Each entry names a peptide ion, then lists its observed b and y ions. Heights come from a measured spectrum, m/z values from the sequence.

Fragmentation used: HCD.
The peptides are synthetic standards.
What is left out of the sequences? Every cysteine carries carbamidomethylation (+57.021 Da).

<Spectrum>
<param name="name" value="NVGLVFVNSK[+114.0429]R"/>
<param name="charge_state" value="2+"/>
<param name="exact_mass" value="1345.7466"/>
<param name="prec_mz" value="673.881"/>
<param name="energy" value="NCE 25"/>
<masses>175.119 214.119 271.140 384.224 417.257 482.272 483.293 504.289 567.325 616.859 618.332 630.361 717.400 729.429 864.469 963.537 1076.621 1133.643</masses>
<heights>0.07 0.32 0.31 0.45 0.04 0.05 0.18 0.06 0.28 0.16 0.30 0.06 0.30 0.04 1.00 0.70 0.15 0.68</heights>
<annotation>"y1" "b2" "b3" "b4" "y2" "y7²⁺" "b5" "y3" "y9²⁺" "y10²⁺" "y4" "b6" "y5" "b7" "y6" "y7" "y8" "y9"</annotation>
</Spectrum>

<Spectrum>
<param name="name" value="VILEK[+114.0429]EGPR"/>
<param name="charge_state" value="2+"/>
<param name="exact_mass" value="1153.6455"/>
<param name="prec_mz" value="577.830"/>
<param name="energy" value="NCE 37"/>
<masses>175.119 213.160 272.172 326.244 329.193 350.690 415.212 458.236 471.754 700.374 829.416 942.500 1055.584</masses>
<heights>0.05 0.26 0.05 0.02 0.21 0.01 0.01 0.13 0.06 0.27 0.43 1.00 0.09</heights>
<annotation>"y1" "b2" "y2" "b3" "y3" "y5²⁺" "y6²⁺" "y4" "y7²⁺" "y5" "y6" "y7" "y8"</annotation>
</Spectrum>

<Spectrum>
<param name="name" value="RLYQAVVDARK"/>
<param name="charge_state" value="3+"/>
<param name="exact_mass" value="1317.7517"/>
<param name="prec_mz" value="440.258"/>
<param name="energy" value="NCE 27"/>
<masses>147.113 187.629 245.143 270.192 281.161 294.677 303.214 316.679 344.211 366.214 374.251 379.730 433.256 489.278 561.314 586.830 588.346 632.352 687.415 731.420 758.452 945.515</masses>
<heights>0.04 0.02 0.03 0.03 0.28 0.19 0.01 0.15 0.10 0.02 0.35 0.03 0.15 0.53 0.39 0.03 1.00 0.97 0.22 0.30 0.14 0.02</heights>
<annotation>"y1" "y3²⁺" "y4²⁺" "b2" "b4²⁺" "y5²⁺" "y2" "b5²⁺" "y6²⁺" "b6²⁺" "y3" "y7²⁺" "b3" "y4" "b4" "b10²⁺" "y5" "b5" "y6" "b6" "y7" "b8"</annotation>
</Spectrum>